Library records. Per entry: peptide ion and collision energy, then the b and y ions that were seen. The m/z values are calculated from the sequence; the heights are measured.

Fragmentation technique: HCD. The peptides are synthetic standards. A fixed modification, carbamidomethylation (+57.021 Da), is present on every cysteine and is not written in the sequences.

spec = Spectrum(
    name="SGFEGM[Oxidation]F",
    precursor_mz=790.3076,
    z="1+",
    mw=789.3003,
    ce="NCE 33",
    peakList=[(145.061,6,"b2"),(166.086,8,"y1"),(292.129,78,"b3"),(313.122,100,"y2"),(370.143,40,"y3"),(421.172,18,"b4"),(478.193,24,"b5"),(499.186,8,"y4"),(625.229,10,"b6"),(646.254,5,"y5")]
)

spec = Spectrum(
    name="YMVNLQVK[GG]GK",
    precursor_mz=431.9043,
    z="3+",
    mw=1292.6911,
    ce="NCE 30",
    peakList=[(147.113,7,"y1"),(204.134,29,"y2"),(273.174,3,"y4^2"),(295.111,60,"b2"),(393.745,4,"y6^2"),(394.180,22,"b3"),(446.272,100,"y3"),(508.222,50,"b4"),(545.341,94,"y4"),(621.307,19,"b5"),(673.399,21,"y5"),(749.365,3,"b6"),(786.483,15,"y6"),(900.526,9,"y7")]
)

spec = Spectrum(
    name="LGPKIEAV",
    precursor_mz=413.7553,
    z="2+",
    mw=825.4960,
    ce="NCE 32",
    peakList=[(118.086,100,"y1"),(171.113,29,"b2"),(189.123,39,"y2"),(268.166,3,"b3"),(319.697,8,"b6^2"),(328.703,22,"y6^2"),(396.261,44,"b4"),(509.345,17,"b5"),(559.345,9,"y5"),(638.387,57,"b6"),(656.398,25,"y6"),(709.424,60,"b7"),(713.419,24,"y7")]
)

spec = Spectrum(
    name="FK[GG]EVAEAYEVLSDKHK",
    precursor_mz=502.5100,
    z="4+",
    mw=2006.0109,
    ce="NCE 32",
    peakList=[(147.113,45,"y1"),(243.141,6,"y6^3"),(260.132,4,"b3^2"),(276.164,5,"y7^3"),(284.172,48,"y2"),(345.184,8,"b5^2"),(364.208,16,"y6^2"),(373.533,17,"y9^3"),(390.214,25,"b2"),(397.212,5,"y10^3"),(409.706,6,"b6^2"),(412.267,28,"y3"),(413.743,27,"y7^2"),(478.264,54,"y8^2"),(519.256,58,"b3"),(527.294,29,"y4"),(559.796,91,"y9^2"),(595.314,100,"y10^2"),(614.326,95,"y5"),(618.325,85,"b4"),(659.836,51,"y11^2"),(689.362,69,"b5"),(695.354,43,"y12^2"),(727.410,99,"y6"),(818.404,37,"b6"),(826.478,71,"y7"),(889.441,20,"b7"),(955.521,46,"y8"),(1118.584,13,"y9")]
)

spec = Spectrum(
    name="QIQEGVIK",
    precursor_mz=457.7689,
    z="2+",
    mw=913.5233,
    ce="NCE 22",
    peakList=[(147.113,51,"y1"),(242.150,26,"b2"),(260.197,47,"y2"),(337.198,57,"y6^2"),(359.265,5,"y3"),(370.208,3,"b3"),(393.740,5,"y7^2"),(416.287,67,"y4"),(545.329,88,"y5"),(673.388,100,"y6"),(768.425,3,"b7"),(786.472,8,"y7")]
)

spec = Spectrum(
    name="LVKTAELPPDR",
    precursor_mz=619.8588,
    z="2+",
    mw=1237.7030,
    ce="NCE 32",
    peakList=[(175.119,33,"y1"),(213.160,10,"b2"),(341.255,4,"b3"),(387.199,5,"y3"),(442.302,8,"b4"),(484.251,65,"y4"),(513.783,64,"y9^2"),(563.317,7,"y10^2"),(597.336,30,"y5"),(642.382,6,"b6"),(726.378,23,"y6"),(755.466,8,"b7"),(797.415,54,"y7"),(898.463,100,"y8"),(1026.558,37,"y9"),(1125.626,3,"y10")]
)

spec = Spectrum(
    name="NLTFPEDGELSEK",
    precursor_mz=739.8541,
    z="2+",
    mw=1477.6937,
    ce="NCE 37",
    peakList=[(147.113,15,"y1"),(228.134,93,"b2"),(276.155,8,"y2"),(329.182,35,"b3"),(363.187,35,"y3"),(476.271,43,"y4"),(502.233,28,"y9^2"),(605.314,7,"y5"),(662.336,45,"y6"),(777.362,32,"y7"),(906.405,17,"y8"),(1003.458,100,"y9"),(1150.526,17,"y10"),(1251.574,10,"y11")]
)

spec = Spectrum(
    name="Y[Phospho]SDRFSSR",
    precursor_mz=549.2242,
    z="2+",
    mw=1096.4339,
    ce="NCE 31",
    peakList=[(175.119,89,"y1"),(262.151,10,"y2"),(326.680,100,"y5^2"),(331.069,8,"b2"),(349.183,23,"y3"),(384.193,16,"y6^2"),(427.709,10,"y7^2"),(496.251,30,"y4"),(602.197,13,"b4"),(749.265,12,"b5"),(836.297,12,"b6")]
)